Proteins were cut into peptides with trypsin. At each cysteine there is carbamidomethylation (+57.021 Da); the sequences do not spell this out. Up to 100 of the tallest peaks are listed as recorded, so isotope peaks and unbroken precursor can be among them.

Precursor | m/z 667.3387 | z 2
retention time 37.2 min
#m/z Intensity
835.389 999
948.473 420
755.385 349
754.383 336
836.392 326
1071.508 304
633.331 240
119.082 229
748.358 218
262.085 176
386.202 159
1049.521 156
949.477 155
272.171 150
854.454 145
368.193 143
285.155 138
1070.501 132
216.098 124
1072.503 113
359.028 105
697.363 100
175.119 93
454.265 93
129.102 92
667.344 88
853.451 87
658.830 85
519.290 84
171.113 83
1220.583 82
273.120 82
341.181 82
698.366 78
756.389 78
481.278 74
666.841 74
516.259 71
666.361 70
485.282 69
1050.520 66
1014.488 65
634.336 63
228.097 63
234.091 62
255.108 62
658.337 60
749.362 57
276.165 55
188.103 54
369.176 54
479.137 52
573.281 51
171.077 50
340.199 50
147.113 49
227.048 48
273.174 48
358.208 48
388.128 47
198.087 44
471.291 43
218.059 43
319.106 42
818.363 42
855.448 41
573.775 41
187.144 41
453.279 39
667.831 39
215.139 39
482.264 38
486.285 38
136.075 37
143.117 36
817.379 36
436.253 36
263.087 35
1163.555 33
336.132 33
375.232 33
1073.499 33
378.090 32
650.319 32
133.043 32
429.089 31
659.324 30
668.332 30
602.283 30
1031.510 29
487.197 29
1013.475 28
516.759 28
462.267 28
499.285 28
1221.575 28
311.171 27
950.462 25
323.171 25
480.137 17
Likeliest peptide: LGNTLSDNGSVTR
ID confidence: 0.99
Formula: C53H92N18O22
Matched intensity: 53%
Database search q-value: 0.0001
Order not fixed by the main ion series: none
Matched peaks: 175.12 y1, 276.17 y2, 375.23 y3, 462.27 y4, 519.29 y5, 633.33 y6, 748.36 y7, 835.39 y8, 948.47 y9, 1049.52 y10, 1163.56 y11, 1220.58 y12, 171.11 b2, 285.16 b3, 386.20 b4, 499.29 b5, 358.21 y3-NH3, 817.38 y8-H2O, 818.36 y8-NH3, 1031.51 y10-H2O, 516.26 y10-H2O²⁺, 573.28 y11-H2O²⁺, 573.78 y11-NH3²⁺, 602.28 y12-NH3²⁺, 368.19 b4-H2O, 369.18 b4-NH3, 481.28 b5-H2O, 482.26 b5-NH3, 143.12 a2, 471.29 a5, 658.34 prec-H2O²⁺, 658.83 prec-NH3²⁺, 187.14 int. TL-CO, 188.10 int. NT-CO, 198.09 int. NT-H2O, 215.14 int. TL, 216.10 int. NT, 255.11 int. GNT-H2O, 273.12 int. GNT, 516.76 y10-H2O²⁺ M+1, 634.34 y6 M+1, 749.36 y7 M+1, 836.39 y8 M+1, 949.48 y9 M+1, 1050.52 y10 M+1